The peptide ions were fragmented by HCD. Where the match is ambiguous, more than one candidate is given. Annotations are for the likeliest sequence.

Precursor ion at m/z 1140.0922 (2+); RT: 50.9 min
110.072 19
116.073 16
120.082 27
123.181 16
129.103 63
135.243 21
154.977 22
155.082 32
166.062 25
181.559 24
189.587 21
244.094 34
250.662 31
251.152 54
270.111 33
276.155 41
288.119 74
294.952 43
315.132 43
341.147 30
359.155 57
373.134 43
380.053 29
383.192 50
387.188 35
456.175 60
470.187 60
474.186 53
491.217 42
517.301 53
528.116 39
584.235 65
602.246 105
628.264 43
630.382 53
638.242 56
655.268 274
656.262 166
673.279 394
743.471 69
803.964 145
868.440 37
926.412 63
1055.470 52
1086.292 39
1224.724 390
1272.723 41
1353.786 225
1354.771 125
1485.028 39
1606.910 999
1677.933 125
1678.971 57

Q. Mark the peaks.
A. 276.155: y2 +EK, 517.301: y4 +LQ, 630.382: y5 +L, 743.471: y6 +L, 1224.724: y11, 1353.786: y12 +E, 1606.910: y15 +PGV, 803.964: y15++, 1677.933: y16 +A, 288.119: b3 +TGE, 359.155: b4 +A, 474.186: b5 +D, 602.246: b6 +Q, 673.279: b7 +A, 926.412: b10 +PGV, 1055.470: b11 +E, 129.103: y1-H2O, 387.188: y3-NH3, 270.111: b3-H2O, 341.147: b4-H2O, 456.175: b5-H2O, 584.235: b6-H2O, 655.268: b7-H2O, 656.262: b7-NH3, 155.082: int. PG, 244.094: int. DQ, 315.132: int. ADQ, 373.134: int. GEAD, 383.192: int. PGVE

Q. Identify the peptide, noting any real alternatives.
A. TGEADQAPGVEPGDIVLLLQEK
Probability: 99%

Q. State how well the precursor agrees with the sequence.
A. The m/z calculates to 1140.0919, so the error is +0.3 ppm.

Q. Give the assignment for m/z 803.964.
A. m/z 803.964 is identified as y15++, representing the last 15 residues (PGVEPGDIVLLLQEK), charge 2+.

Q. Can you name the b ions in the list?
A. b3, b4, b5, b6, b7, b10 and b11.

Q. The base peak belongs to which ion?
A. m/z 1606.910 corresponds to y15, i.e. the last 15 residues (PGVEPGDIVLLLQEK), charge 1+.